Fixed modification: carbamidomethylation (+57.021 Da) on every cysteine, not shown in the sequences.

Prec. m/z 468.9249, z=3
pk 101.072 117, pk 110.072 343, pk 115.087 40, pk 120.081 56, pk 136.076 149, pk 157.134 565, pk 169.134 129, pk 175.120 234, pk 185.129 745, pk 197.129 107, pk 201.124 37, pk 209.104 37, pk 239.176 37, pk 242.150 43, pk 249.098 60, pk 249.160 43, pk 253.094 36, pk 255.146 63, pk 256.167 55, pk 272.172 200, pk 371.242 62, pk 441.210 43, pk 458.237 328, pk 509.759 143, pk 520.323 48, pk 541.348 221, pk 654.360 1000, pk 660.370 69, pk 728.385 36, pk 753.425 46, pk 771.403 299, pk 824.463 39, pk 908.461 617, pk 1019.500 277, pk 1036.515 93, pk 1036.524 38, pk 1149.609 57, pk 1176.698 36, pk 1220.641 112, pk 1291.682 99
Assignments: y1 +R = 175.120, y2 +P = 272.172, y3 +V = 371.242, y5 +GL = 541.348, y7 +DD = 771.403, y8 +H = 908.461, y9 +Q = 1036.515, y10 +I = 1149.609, y11 +A = 1220.641, y12 +A = 1291.682, b2 +LA = 185.129, b3 +A = 256.167, y2-NH3 = 255.146, y9-NH3 = 1019.500, y9-H2O 2+ = 509.759, a2 = 157.134, VP-CO internal = 169.134, VP internal = 197.129, IQ internal = 242.150, HD internal = 253.094, immonium Q = 101.072, immonium H = 110.072
Match: LAAIQHDDGLVPR
Match confidence: 0.99
PTMs: none
Calculated mass: 1403.7521 Da
Matched intensity: 68%
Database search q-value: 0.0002
Organism: Streptomyces rimosus
Neutral mass: 1403.753 Da
Order not fixed by the main ion series: G9-L10

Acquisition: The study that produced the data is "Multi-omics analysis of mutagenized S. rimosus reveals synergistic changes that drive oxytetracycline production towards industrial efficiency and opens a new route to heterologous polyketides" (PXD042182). Source organism: Streptomyces rimosus subsp. rimosus. Protein cleavage by trypsin. Data acquired on Q Exactive HF. Multiply charged fragments may be listed at their singly charged m/z, since the data were charge-deconvoluted.